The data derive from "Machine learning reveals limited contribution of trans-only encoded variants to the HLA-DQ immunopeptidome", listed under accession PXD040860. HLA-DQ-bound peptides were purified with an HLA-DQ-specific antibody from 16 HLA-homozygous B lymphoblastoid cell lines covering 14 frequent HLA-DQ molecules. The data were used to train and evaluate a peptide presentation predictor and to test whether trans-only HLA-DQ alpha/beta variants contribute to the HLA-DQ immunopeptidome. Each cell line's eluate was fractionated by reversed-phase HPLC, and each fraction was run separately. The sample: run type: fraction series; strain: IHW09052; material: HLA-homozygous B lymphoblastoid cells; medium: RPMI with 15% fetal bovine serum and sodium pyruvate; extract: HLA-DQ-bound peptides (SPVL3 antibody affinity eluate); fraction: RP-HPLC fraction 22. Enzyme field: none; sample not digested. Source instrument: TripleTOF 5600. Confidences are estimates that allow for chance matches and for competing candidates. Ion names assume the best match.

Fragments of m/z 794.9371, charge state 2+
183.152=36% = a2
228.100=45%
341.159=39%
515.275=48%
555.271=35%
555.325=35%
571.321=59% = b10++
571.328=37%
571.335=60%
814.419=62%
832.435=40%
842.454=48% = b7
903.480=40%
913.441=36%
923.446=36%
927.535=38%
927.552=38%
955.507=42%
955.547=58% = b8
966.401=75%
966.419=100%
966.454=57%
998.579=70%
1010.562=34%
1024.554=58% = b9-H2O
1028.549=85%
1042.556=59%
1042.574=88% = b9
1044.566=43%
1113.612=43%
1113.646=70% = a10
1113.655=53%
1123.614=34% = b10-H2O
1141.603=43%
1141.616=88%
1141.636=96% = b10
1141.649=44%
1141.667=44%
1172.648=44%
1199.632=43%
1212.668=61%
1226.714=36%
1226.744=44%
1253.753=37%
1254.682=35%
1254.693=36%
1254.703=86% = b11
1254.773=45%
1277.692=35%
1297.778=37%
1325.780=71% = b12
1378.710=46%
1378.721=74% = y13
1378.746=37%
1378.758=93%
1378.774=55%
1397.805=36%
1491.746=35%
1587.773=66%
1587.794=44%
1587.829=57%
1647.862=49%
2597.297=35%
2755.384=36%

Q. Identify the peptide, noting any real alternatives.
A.
1. LPPYRQSISVLAGST: 99%

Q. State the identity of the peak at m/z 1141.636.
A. Ion: b10. m/z: 1141.636. Corresponds to the first 10 residues (LPPYRQSISV), charge 1+.

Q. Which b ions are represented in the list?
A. b7, b8, b9, b10, b11 and b12.